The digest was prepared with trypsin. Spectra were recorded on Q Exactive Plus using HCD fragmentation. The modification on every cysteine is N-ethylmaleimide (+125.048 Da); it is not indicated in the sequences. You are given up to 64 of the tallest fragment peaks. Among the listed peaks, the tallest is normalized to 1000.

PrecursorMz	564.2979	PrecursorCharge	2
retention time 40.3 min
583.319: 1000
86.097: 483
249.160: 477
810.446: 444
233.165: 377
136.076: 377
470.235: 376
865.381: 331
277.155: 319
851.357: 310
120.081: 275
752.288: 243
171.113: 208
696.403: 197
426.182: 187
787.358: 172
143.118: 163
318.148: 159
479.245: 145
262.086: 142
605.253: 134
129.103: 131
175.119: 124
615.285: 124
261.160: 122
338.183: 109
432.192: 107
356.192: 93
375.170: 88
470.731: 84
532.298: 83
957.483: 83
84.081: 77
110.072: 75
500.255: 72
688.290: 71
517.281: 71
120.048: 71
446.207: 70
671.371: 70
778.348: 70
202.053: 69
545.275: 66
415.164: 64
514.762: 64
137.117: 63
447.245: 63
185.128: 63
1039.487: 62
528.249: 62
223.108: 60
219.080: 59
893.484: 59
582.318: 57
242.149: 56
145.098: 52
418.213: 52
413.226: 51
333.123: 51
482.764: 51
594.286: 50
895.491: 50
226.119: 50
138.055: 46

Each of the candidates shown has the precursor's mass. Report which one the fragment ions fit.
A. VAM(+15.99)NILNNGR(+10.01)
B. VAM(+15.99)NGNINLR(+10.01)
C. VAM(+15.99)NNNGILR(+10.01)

A - VAM(+15.99)NILNNGR(+10.01).

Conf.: 99%
Ions assigned:
86.10  immonium L/I
143.12  a2
171.11  b2
185.13  y1
219.08  internal AM(+15.99)
242.15  y2
262.09  internal M(+15.99)N
318.15  b3
333.12  internal AM(+15.99)N
338.18  y3-H2O
356.19  y3
375.17  internal M(+15.99)NI
415.16  b4-NH3
432.19  b4
446.21  internal AM(+15.99)NI
447.25  y8-CH4SO^2
470.24  y4
470.73  y8-NH3^2
479.25  y8^2
482.76  y9-CH4SO^2
514.76  y9^2
517.28  a5
528.25  b5-NH3
532.30  p-CH4SO^2
545.28  b5
583.32  y5
696.40  y6
810.45  y7
893.48  y8-CH4SO
957.48  y8